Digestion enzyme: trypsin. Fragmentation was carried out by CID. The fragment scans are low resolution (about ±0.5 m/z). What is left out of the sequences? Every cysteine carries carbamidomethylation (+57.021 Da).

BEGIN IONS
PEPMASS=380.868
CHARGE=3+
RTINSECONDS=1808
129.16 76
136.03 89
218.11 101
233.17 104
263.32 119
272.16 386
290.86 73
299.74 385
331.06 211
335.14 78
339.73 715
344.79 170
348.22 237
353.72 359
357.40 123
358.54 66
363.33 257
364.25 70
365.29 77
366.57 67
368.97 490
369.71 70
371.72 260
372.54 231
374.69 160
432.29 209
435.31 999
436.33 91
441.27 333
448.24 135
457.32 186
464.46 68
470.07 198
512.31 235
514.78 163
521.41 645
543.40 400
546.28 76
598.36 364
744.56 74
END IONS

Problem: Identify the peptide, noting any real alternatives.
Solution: {"VKVTDYSNSK": 0.99}

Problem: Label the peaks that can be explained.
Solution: y3 at 348.22; y4 at 435.31; y4^2 at 218.11; y5 at 598.36; y5^2 at 299.74; y6^2 at 357.40; y8^2 at 457.32; y9^2 at 521.41; b5 at 543.40; b5^2 at 272.16; b6^2 at 353.72; y1-H2O at 129.16; y5-H2O^2 at 290.86; y8-H2O^2 at 448.24; y9-H2O^2 at 512.31; b5-H2O^2 at 263.32; b6-H2O^2 at 344.79; Y immonium at 136.03; y4 isotope at 436.33

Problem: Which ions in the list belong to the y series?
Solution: y3, y4, y5, y6, y8 and y9.